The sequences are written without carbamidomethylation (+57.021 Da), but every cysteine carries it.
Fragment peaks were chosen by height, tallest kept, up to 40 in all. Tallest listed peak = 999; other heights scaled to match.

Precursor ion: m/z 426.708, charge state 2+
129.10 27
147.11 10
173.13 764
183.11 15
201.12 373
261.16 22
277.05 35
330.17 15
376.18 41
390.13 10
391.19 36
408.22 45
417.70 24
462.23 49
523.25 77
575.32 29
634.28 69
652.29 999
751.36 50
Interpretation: TVEDFNK [0.99]
Modifications: none
Chemical formula: C37H57N9O14
Monoisotopic mass: 851.4025 Da
Explained intensity: 95%
Measured neutral mass: 851.401 Da
Residues whose order the peaks leave open: none
Explained peaks:
ion	m/z
y5	652.29
a2	173.13
b2	201.12
y4	523.25
y5-H2O	634.28
y6	751.36
y3	408.22
y6²⁺	376.18
y3-NH3	391.19
y1-H2O	129.10
precursor-H2O²⁺	417.70
y2	261.16
b2-H2O	183.11
b3	330.17
y1	147.11

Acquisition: The sample: run type: standard. Ion dissociation was performed by HCD. These are synthetic peptides, not a digest.